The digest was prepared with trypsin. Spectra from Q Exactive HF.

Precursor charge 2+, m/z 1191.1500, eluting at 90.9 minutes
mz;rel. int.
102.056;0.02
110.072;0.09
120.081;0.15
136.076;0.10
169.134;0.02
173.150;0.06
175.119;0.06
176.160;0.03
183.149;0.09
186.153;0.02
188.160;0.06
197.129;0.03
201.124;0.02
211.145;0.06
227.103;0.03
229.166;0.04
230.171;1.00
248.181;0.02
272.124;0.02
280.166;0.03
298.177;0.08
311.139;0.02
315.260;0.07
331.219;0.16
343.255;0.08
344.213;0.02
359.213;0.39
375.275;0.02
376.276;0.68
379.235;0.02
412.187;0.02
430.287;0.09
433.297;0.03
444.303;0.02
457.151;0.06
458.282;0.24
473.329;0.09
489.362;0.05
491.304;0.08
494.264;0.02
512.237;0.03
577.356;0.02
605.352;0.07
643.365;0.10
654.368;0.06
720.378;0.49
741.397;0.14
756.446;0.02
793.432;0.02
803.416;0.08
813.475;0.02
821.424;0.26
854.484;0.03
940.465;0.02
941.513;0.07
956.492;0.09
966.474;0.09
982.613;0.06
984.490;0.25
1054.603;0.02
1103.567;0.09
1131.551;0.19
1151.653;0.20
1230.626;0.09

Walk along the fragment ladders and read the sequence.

A precursor at m/z 1191.1500 with charge 2+ means a neutral mass of 2380.285 Da.

The y ions, taken from the C-terminus, build up from water plus a proton (19.018):
y1 376.276: +357.258 = K(+229.16)
y2 491.304: +115.028 = D
y3 654.368: +163.064 = Y
y4 741.397: +87.029 = S
y5 854.484: +113.087 = L/I
y6 941.513: +87.029 = S
y7 1054.603: +113.090 = L/I
y8 1151.653: +97.050 = P
Spacing between the final y ion and MH+: 1229.64 = a gap that this step does not resolve

Reading the b ions from the N-terminus, with a proton (1.007) as the start:
b1 359.213: +358.206 = E with the terminal +229.16
b2 458.282: +99.069 = V
b3 605.352: +147.070 = F
b4 720.378: +115.026 = D
b5 821.424: +101.046 = T
b6 984.490: +163.066 = Y
b7 1131.551: +147.061 = F
b8 1230.626: +99.075 = V

Peptide: (+229.16)-EVFDTYFVPISISYDK(+229.16) | calculated mass: 2380.261 Da. The masses do not tell L from I, so that choice is not read from the ladders.

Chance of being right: 90%
Fragment annotation:
  230.171 whole tag
  376.276 y1+
  720.378 b4+
  359.213 b1+
  821.424 b5+
  984.490 b6+
  458.282 b2+
  1151.653 y8+
  1131.551 b7+
  331.219 a1+
  120.081 immonium F
  741.397 y4+
  136.076 immonium Y
  1230.626 b8+
  956.492 a6+
  966.474 b6-H2O+
  183.149 int. PI-CO
  1103.567 a7+
  430.287 a2+
  491.304 y2+
  803.416 b5-H2O+
  298.177 int. PIS
  941.513 y6+
  605.352 b3+
  211.145 int. PI
  654.368 y3+
  280.166 int. PIS-H2O
  197.129 int. VP
  854.484 y5+
  412.187 int. TYF
  201.124 int. IS
  311.139 int. YF
  577.356 a3+
  102.056 immonium E
  169.134 int. VP-CO
  793.432 a5+
  1054.603 y7+